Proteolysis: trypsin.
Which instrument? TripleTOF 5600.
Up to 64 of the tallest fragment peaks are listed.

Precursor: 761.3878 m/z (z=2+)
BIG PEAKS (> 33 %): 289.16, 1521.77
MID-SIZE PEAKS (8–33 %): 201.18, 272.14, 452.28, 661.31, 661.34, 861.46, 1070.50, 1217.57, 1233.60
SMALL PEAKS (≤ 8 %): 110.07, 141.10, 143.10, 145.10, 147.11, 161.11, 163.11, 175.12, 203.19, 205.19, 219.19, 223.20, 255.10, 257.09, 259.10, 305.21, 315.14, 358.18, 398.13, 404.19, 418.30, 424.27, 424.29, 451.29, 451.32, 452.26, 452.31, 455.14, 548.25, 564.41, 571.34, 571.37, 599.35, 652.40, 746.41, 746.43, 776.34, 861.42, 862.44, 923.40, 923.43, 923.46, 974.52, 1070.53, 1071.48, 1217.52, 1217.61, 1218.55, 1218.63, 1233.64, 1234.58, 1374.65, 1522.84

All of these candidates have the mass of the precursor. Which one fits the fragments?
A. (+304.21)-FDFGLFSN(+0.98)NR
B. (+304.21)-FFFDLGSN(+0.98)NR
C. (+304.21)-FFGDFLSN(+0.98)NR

Best fit: B
b and y ions matched: 6 for A, 14 for B and 8 for C.

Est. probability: 0.99
Identified fragments:
ion	m/z
y(2)	289.16
precursor	1521.77
b(8)	1233.60
y(2)-17	272.14
y(9)	1070.50
y(6)	661.34
b(4)	861.46
b(1)	452.28
y(1)	175.12
b(2)	599.35
y(3)	404.19
y(8)	923.43
a(1)	424.29
y(7)	776.34
y(5)	548.25
b(5)	974.52
b(3)	746.41